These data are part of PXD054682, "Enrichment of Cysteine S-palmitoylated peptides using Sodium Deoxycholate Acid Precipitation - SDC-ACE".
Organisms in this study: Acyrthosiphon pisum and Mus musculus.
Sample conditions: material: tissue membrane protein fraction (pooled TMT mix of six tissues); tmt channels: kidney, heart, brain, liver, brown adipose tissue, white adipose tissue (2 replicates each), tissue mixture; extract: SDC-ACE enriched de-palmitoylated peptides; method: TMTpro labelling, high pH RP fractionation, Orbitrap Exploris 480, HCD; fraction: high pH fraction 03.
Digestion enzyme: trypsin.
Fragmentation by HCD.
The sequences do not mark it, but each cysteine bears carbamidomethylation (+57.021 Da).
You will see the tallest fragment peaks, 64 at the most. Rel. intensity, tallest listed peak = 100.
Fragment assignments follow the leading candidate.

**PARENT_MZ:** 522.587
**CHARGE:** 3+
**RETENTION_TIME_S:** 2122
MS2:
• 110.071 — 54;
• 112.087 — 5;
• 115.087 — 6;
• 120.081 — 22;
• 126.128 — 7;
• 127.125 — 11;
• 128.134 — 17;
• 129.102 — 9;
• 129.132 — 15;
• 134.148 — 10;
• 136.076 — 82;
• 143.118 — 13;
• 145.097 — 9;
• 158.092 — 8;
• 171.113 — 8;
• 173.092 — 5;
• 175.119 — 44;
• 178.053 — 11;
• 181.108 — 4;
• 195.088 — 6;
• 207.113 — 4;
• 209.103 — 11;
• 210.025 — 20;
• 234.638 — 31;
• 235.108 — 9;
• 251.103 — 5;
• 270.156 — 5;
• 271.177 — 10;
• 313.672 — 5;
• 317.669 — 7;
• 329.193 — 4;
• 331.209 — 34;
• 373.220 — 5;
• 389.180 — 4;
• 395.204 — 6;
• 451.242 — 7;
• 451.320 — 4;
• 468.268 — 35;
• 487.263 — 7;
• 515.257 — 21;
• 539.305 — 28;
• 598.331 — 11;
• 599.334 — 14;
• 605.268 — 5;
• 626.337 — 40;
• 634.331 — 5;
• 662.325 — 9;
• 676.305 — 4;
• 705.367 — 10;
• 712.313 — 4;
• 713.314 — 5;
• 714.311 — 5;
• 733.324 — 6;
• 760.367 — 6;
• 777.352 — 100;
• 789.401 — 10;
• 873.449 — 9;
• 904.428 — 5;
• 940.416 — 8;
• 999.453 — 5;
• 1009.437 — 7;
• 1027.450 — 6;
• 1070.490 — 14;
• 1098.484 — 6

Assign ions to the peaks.
y1 at 175.12, y3 at 331.21, y4 at 468.27, y4²⁺ at 234.64, y5 at 539.31, y5²⁺ at 270.16, y6 at 626.34, y6²⁺ at 313.67, y7 at 789.40, y7²⁺ at 395.20, y8 at 904.43, b2 at 173.09, b3 at 329.19, b5 at 515.26, b6 at 662.33, b7 at 777.35, b7²⁺ at 389.18, b8 at 940.42, b9 at 1027.45, b10 at 1098.48, y1-NH3 at 158.09, y4-NH3 at 451.24, b9-H2O at 1009.44, a2 at 145.10, a5 at 487.26, a6 at 634.33, a9 at 999.45, a10 at 1070.49, int. AH-CO at 181.11, int. HG at 195.09, int. AH at 209.10, int. YS at 251.10, imm H at 110.07, imm R-NH3 at 112.09, imm F at 120.08, imm Y at 136.08

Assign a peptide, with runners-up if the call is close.
TARGEFDYSAHGVR, probability 99%

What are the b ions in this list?
b2, b3, b5, b6, b7, b8, b9 and b10.

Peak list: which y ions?
y1, y3, y4, y5, y6, y7 and y8.

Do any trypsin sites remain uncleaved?
Yes, 1: after R3.

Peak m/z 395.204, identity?
For m/z 395.204, the assignment is y7²⁺: the last 7 residues (YSAHGVR), charge 2+.